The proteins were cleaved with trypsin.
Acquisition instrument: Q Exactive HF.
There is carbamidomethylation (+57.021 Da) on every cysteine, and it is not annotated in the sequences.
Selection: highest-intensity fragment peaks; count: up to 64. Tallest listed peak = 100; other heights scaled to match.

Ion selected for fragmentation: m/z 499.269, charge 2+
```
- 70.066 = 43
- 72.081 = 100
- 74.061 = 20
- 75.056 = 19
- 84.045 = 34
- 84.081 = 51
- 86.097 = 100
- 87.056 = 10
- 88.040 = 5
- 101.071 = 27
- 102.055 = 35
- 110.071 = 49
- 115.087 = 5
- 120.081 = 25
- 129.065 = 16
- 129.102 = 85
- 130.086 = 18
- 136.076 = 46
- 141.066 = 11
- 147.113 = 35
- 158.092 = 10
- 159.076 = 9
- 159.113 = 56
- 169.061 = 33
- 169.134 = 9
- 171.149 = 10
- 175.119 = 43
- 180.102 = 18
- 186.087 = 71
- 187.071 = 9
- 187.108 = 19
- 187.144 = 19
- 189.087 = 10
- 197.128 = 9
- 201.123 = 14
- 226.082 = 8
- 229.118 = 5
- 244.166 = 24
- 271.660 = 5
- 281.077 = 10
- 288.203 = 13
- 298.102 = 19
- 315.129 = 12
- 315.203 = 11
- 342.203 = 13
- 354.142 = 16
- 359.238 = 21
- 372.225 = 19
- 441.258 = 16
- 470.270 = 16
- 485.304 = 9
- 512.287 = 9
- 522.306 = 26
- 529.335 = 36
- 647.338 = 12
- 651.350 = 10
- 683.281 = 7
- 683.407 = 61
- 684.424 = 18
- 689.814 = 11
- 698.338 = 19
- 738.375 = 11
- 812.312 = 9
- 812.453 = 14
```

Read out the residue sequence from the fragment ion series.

Charge 2+ and m/z 499.269 put the neutral mass of the precursor at 996.523 Da.

Series: y; read from: C-terminus; start: water plus a proton (19.018):
y1 147.113: +128.095 = K
y2 244.166: +97.053 = P
y3 315.203: +71.037 = A
y4 372.225: +57.022 = G
y5 485.304: +113.079 = L/I
y7 683.407: +198.103 = a gap, perhaps P + T
y8 812.453: +129.046 = E
Remainder from the last y ion to MH+: 185.08 = a gap, perhaps A + N, or G + Q

The b series is read from the N-terminus and starts from a proton (1.007):
b2 186.087: +185.080 = a gap, perhaps A + N, or G + Q
b3 315.129: +129.042 = E

From these steps alone: [185.080 Da]E[198.103 Da]LGAPK. I and L are not distinguished.

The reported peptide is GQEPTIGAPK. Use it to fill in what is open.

GQ accounts for the 185.080 gap (calc. 185.080).
PT accounts for the 198.103 gap (calc. 198.100).
Calculated mass 996.524 Da; observed 996.523 Da.

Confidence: high
Peak annotations: 147.113 y1 | 244.166 y2 | 315.203 y3 | 372.225 y4 | 485.304 y5 | 683.407 y7 | 342.203 y7^2 | 812.453 y8 | 186.087 b2 | 315.129 b3 | 129.102 y1-18 | 130.086 y1-17 | 169.061 b2-17 | 298.102 b3-17 | 158.092 a2 | 70.066 immonium P | 74.061 immonium T | 84.045 immonium E-18 | 84.081 immonium K-17 | 86.097 immonium L/I | 101.071 immonium Q | 102.055 immonium E